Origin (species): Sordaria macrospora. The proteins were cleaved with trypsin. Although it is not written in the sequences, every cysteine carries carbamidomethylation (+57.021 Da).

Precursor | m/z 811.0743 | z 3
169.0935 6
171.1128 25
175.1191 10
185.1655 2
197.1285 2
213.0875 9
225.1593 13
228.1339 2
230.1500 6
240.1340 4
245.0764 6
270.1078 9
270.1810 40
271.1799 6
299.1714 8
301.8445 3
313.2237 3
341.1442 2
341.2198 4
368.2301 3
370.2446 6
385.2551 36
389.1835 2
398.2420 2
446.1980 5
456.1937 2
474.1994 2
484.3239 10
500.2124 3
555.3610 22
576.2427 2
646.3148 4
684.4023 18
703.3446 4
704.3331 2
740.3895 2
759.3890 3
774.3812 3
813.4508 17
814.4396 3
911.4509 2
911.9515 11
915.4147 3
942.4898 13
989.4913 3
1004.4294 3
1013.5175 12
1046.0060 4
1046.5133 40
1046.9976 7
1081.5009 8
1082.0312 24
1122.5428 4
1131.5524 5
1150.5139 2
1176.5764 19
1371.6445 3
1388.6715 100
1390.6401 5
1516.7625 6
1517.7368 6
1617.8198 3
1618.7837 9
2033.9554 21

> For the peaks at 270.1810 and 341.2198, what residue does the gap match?
They sit 71.0388 apart, and that matches alanine (A) (residue mass 71.0371).

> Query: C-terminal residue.
Residue: arginine (R).

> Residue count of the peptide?
23 residues.

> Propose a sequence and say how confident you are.
GLVAGPDGFTKPDYAEEEAVPLR, very strong

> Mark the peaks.
* 175.12 = y1
* 385.26 = y3
* 484.32 = y4
* 555.36 = y5
* 684.40 = y6
* 813.45 = y7
* 942.49 = y8
* 1013.52 = y9
* 1176.58 = y10
* 646.31 = y11^2+
* 1388.67 = y12
* 1516.76 = y13
* 1617.82 = y14
* 911.45 = y16^2+
* 2033.96 = y18
* 1046.01 = y19^2+
* 171.11 = b2
* 270.18 = b3
* 341.22 = b4
* 398.24 = b5
* 1618.78 = b16
* 271.18 = y2-NH3
* 368.23 = y3-NH3
* 1371.64 = y12-NH3
* 1122.54 = y21-NH3^2+
* 313.22 = a4
* 370.24 = a5
* 197.13 = int VP
* 213.09 = int PD
* 228.13 = int VAG
* 230.15 = int TK
* 270.11 = int GPD
* 341.14 = int AGPD

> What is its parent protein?
Fe-S cluster assembly protein DRE2 (SMACR_05572, A0A8S8ZBV5), residues 124 to 146.

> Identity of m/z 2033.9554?
mz=2033.9554; ion=y18; description=the last 18 residues (PDGFTKPDYAEEEAVPLR), charge 1+

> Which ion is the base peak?
You are looking at y12 at m/z 1388.6715, which corresponds to the last 12 residues (PDYAEEEAVPLR), charge 1+.

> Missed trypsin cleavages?
No missed sites.